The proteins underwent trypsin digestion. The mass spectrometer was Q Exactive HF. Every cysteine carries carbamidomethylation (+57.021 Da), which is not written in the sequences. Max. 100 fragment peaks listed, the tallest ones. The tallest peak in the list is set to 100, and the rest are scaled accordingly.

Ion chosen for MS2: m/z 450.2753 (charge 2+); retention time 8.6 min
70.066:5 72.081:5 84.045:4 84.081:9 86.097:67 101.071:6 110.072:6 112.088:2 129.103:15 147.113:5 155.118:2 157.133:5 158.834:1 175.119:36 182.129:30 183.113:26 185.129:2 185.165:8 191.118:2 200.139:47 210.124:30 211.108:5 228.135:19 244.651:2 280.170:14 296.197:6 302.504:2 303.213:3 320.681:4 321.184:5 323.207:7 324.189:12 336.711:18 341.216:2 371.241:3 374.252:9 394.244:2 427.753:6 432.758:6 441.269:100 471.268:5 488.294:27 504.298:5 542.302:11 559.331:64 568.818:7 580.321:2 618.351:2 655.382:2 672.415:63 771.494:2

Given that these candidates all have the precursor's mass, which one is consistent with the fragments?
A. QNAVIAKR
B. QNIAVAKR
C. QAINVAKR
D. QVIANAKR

QVIANAKR, candidate D. Matches among the b and y ions: 4 for A, 4 for B, 4 for C and 11 for D.

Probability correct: 0.99
Marked peaks: immonium V (72.081), immonium Q-NH3 (84.045), immonium K-NH3 (84.081), immonium L/I (86.097), a_1 (101.071), immonium R-NH3 (112.088), int(IA-CO) (157.133), y_1 (175.119), int(IA) (185.129), a_2 (200.139), b_2-H2O (210.124), b_2-NH3 (211.108), b_2 (228.135), y_4(2+) (244.651), y_5(2+) (280.170), y_2 (303.213), b_3-H2O (323.207), b_3-NH3 (324.189), y_6(2+) (336.711), b_3 (341.216), y_3 (374.252), b_4-H2O (394.244), precursor-H2O(2+) (441.269), y_4-NH3 (471.268), y_4 (488.294), y_5-NH3 (542.302), y_5 (559.331), y_6-NH3 (655.382), y_6 (672.415)